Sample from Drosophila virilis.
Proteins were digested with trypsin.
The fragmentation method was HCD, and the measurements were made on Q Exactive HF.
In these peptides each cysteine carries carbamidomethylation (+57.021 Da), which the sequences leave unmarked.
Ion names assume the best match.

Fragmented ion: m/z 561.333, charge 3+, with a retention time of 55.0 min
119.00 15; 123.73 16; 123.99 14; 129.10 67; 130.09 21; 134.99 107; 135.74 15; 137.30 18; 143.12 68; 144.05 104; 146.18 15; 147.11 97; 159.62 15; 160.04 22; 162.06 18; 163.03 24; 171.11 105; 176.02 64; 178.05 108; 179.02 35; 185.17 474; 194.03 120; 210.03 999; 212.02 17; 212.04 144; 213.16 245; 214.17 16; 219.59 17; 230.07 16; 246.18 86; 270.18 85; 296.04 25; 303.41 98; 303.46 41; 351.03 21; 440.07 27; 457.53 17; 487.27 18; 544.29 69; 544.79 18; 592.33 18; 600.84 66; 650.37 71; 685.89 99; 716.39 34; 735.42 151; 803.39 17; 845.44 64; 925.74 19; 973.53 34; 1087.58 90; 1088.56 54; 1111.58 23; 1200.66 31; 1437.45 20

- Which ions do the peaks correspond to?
  147.11 y1 +K; 246.18 y2 +V; 716.39 y6; 845.44 y7 +E; 973.53 y8 +K; 487.27 y8^2+; 1087.58 y9 +N; 544.29 y9^2+; 1200.66 y10 +L; 600.84 y10^2+; 650.37 y11^2+ +V; 685.89 y12^2+ +A; 735.42 y13^2+ +V; 213.16 b2 +VI; 129.10 y1-18; 130.09 y1-17; 592.33 y10-17^2+; 185.17 a2; 270.18 internal-VAV; 214.17 b2 isotope

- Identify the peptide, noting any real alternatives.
  VIVAVLNKENENIVK (prob. 99%)

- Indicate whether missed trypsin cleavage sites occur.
  Missed cleavages: 1; C-terminal to K8.

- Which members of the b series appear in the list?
  b2.